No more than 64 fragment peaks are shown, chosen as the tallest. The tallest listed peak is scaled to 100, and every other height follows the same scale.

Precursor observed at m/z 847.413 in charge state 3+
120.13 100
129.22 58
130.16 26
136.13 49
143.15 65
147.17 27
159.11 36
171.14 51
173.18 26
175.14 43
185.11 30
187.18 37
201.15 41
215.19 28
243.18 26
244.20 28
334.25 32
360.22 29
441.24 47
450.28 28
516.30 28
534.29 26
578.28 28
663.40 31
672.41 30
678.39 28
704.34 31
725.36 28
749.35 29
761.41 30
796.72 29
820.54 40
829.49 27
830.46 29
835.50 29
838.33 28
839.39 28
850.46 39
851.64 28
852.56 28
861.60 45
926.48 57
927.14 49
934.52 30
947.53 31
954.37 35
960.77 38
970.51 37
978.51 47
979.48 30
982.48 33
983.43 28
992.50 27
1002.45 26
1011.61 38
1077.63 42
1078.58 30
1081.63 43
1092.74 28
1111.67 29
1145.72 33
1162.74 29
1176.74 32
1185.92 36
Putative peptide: AVADYNSVEN[Deamidated]GDKVVQTALDAFGR (85%)
PTMs: deamidation on N10 | Chemical formula: C109H170N30O40 | Monoisotopic mass: 2539.2191 Da | Explained intensity: 40% | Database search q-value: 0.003 | From protein: Peroxisomal multifunctional enzyme type 2 (A0A913Y5X7) | Position in protein: 69-92 | Taxon: Exaiptasia diaphana
Interpreted peaks:
- imm F, 120.13
- imm Y, 136.13
- a2+, 143.15
- b2+, 171.14
- y1+, 175.14
- y2-NH3+, 215.19
- y4+, 450.28
- y6+, 678.39
- b7-NH3+, 704.34
- y7+, 749.35
- y15++, 796.72
- b8+, 820.54
- y8+, 850.46
- y8+ 13C, 851.64
- y18++, 954.37
- y9+, 978.51
- y9+ 13C, 979.48
- y10+, 1077.63
- y10+ 13C, 1078.58
- b21++, 1081.63
- y20++, 1092.74
- y11+, 1176.74
- y22++, 1185.92

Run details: The sample was obtained from Exaiptasia diaphana. The enzyme used for digestion was trypsin. For these measurements the instrument was Orbitrap Fusion Lumos and fragmentation was done by HCD. Fragments were measured at unit resolution, so match them within 0.5 m/z.